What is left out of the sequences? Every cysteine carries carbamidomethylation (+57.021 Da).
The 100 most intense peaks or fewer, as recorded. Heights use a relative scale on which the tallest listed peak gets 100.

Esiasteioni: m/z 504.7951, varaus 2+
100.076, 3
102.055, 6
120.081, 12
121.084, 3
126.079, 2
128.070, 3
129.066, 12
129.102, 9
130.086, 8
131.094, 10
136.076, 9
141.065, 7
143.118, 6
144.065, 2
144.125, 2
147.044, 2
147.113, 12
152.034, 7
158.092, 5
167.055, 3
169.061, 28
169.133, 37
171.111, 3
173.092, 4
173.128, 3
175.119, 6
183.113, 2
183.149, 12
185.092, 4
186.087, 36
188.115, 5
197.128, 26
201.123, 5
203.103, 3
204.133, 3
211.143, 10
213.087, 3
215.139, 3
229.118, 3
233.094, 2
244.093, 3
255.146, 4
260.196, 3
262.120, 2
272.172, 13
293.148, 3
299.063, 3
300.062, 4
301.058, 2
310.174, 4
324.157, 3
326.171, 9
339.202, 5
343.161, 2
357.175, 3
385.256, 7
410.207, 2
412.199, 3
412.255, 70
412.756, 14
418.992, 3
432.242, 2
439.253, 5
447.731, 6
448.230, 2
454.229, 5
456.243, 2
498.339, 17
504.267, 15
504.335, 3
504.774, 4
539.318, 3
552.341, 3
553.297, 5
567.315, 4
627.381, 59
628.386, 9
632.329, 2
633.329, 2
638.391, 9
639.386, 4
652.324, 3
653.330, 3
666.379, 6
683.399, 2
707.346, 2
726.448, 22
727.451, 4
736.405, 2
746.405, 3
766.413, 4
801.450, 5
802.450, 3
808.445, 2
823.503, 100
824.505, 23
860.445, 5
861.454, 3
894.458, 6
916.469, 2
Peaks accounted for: y1 +R 175.119; y2 +P 272.172; y3 +L 385.256; y4 +L 498.339; y5 +E 627.381; y6 +V 726.448; y7 +P 823.503; y7 2+ 412.255; b2 +GQ 186.087; b2-NH3 169.061; a2 158.092; a3 255.146; int. PV-CO 169.133; int. LP-CO 183.149; int. PV 197.128; int. VE-CO 201.123; int. LP 211.143; int. VE 229.118; int. PVE 326.171; int. PVEL 439.253; int. QPVE 454.229; int. PVELL 552.341; imm. E 102.055; y7 2+ isotope 412.756; y5 isotope 628.386; y6 isotope 727.451; y7 isotope 824.505
Best match: GQPVELLPR, 99%
Precursor error: -0.7 ppm | Intensity explained: 64% | Residues whose order the peaks leave open: G1-Q2

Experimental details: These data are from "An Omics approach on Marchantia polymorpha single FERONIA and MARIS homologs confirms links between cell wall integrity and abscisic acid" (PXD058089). Sample source (organism): Marchantia polymorpha. Experimental condition: run type: fraction series; material: thallus with rhizoids; pooled conditions: Tak-1, Tak-2, Mpfer-1, Mpmri-1; extract: strong cation exchange fractionation; fraction: SCX fraction 6. Peptides were generated by digestion with trypsin. Fragmentation by HCD; spectra measured on Q Exactive Plus.